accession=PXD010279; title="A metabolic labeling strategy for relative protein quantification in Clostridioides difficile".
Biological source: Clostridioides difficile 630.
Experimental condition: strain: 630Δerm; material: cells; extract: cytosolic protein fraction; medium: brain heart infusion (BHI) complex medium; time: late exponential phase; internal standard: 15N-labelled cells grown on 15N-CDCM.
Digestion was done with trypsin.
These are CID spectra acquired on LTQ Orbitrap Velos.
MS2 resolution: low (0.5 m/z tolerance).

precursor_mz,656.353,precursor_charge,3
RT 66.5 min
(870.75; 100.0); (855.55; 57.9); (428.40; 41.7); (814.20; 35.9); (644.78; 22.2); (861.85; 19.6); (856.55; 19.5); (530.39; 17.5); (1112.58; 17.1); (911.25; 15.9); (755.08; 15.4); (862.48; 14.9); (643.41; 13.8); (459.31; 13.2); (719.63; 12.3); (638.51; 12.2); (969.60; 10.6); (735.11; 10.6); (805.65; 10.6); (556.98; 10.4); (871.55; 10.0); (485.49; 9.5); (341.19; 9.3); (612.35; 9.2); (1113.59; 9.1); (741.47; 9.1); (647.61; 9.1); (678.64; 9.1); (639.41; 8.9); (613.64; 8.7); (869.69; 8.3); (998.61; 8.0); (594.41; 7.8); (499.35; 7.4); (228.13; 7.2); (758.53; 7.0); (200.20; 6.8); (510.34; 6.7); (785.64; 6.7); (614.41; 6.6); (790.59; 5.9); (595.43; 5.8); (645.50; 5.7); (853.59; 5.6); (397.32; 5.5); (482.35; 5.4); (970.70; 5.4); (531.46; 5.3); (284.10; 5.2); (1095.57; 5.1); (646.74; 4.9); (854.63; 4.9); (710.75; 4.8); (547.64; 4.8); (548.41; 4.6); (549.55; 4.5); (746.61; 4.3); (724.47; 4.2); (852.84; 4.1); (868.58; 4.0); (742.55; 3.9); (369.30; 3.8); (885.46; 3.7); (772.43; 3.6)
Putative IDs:
  NILGTIEEQNPDLAAQIK	99%
Mods: none; Monoisotopic mass: 1966.0371 Da; Bonds covered: 14 of 17; Protein: Flagellar motor switch protein FliG (fliG, Q18CZ0); Residues: 236-253; Order not shown by the fragments: N1-I2, E8-Q9, Q16-I17
Annotation:
a2	200.20
b2	228.13
b3	341.19
y8^2	428.40
y4	459.31
b5-NH3	482.35
y9^2	485.49
b5	499.35
y5	530.39
y5 13C	531.46
b10^2	556.98
b6-H2O	594.41
b6	612.35
y6	643.41
y12^2	678.64
b13^2	719.63
b7-NH3	724.47
y13^2	735.11
b7	741.47
b7 13C	742.55
b14^2	755.08
y7	758.53
y14^2	785.64
b15^2	790.59
y15^2	814.20
y8	855.55
y8 13C	856.55
y16^2	870.75
b17^2	911.25
y9	969.60
y9 13C	970.70
b9	998.61
b10-NH3	1095.57
b10	1112.58
b10 13C	1113.59